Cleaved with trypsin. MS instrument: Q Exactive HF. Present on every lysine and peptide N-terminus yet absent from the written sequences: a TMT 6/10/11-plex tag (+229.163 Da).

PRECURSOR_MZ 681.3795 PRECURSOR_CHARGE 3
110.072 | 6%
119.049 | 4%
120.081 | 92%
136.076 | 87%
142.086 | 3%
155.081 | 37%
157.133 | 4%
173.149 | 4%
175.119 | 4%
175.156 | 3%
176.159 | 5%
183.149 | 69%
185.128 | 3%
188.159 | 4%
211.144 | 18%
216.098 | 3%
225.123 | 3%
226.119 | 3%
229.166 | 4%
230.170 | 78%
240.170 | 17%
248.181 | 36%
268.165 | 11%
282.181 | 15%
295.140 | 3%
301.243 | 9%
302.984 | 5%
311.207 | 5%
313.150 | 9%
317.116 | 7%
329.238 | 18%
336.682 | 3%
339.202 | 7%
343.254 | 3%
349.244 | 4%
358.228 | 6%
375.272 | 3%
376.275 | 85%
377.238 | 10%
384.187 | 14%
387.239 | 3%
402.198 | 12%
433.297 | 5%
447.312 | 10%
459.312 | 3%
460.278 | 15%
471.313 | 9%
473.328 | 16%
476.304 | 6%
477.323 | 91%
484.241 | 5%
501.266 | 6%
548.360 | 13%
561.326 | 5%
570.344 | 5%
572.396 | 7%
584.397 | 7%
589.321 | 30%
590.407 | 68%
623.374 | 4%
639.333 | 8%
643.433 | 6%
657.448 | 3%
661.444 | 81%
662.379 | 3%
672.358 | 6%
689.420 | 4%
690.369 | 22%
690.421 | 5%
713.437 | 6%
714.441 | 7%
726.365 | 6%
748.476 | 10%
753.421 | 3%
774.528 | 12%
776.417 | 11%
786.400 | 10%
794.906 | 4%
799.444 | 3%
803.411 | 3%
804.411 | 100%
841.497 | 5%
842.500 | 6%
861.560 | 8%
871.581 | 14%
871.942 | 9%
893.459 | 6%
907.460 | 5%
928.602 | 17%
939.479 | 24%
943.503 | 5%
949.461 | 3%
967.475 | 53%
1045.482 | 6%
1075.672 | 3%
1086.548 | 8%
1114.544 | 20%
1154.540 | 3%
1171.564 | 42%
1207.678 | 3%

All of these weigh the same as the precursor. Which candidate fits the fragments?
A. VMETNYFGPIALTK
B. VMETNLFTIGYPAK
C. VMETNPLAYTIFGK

Pick A, VMETNYFGPIALTK.

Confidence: firm
Peaks accounted for: y1 = 376.28; y2 = 477.32; y3 = 590.41; y4 = 661.44; y5 = 774.53; y6 = 871.58; y7 = 928.60; y8 = 1075.67; b1 = 329.24; b2 = 460.28; b3 = 589.32; b4 = 690.37; b5 = 804.41; b6 = 967.48; b7 = 1114.54; b8 = 1171.56; y2-H2O = 459.31; y3-H2O = 572.40; y4-H2O = 643.43; b4-H2O = 672.36; b5-H2O = 786.40; b6-H2O = 949.46; b8-NH3 = 1154.54; a1 = 301.24; a3 = 561.33; a5 = 776.42; a6 = 939.48; a7 = 1086.55; internal GP = 155.08; internal IA-CO = 157.13; internal PI-CO = 183.15; internal IA = 185.13; internal PI = 211.14; internal TN = 216.10; internal GPI = 268.17; internal PIA = 282.18; internal GPIA = 339.20; immonium F = 120.08; immonium Y = 136.08; tag ion = 230.17